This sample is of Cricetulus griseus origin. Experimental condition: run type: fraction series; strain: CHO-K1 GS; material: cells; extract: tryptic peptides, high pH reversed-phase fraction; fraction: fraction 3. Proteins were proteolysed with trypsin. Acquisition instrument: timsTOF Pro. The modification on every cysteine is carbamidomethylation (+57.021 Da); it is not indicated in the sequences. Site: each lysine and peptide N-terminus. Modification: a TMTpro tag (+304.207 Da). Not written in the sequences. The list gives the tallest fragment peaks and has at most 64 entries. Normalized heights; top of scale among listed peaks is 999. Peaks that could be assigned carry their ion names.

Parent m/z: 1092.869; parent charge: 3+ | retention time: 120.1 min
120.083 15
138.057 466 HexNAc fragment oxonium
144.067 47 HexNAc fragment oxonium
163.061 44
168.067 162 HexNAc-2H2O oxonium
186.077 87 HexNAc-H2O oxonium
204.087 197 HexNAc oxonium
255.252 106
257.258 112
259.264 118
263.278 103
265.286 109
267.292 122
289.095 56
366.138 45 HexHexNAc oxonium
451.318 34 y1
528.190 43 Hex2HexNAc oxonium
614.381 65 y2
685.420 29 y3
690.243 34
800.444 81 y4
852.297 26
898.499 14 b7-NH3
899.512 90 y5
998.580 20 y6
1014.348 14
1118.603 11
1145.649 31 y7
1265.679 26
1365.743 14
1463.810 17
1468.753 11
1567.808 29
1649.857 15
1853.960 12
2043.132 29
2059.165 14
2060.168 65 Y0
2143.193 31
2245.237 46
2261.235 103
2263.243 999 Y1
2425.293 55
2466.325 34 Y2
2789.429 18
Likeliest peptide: AGPN(HexNAc2Hex5)GTLFVVDAYK
Confidence: strong, 90%
Not ruled out: nothing close
Elemental formula: C129[13C]14H228N20[15N]4O61
Monoisotopic mass: 3275.5828 Da
Share of listed intensity explained: 66%
Neutral mass: 3275.585 Da
Order not shown by the fragments: A1-L7